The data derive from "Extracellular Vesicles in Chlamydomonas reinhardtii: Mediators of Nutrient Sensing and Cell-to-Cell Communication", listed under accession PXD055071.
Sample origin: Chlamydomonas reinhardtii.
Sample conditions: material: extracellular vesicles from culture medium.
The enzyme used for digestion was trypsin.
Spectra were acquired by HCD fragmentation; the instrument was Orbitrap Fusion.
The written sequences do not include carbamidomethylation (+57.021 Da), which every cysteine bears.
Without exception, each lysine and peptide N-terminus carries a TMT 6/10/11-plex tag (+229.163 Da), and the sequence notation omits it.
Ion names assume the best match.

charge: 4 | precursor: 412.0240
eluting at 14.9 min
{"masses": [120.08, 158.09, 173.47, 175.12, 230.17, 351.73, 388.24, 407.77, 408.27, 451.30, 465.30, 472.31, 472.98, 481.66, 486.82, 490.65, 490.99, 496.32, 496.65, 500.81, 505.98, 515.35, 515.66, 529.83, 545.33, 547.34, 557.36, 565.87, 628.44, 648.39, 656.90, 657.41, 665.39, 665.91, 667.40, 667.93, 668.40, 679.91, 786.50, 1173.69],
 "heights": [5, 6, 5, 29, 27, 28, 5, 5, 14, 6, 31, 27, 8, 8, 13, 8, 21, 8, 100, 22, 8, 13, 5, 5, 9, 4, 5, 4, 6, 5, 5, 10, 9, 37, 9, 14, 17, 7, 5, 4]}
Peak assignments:
158.09,y1-NH3
175.12,y1
230.17,whole tag
351.73,b2++
407.77,precursor-NH3++++
408.27,b3++
465.30,b4++
472.31,y6++
490.99,b7+++
500.81,b5++
515.35,y2-NH3
529.83,y7++
557.36,b6++
628.44,y3-NH3
What it could be:
1. KDLNALKR | 99%
Modifications: only the fixed ones
Calculated mass: 1644.0655 Da
Precursor mass error: +0.8 ppm
Matched intensity: 43%
Bond coverage: 7 of 7
Precursor neutral mass: 1644.067 Da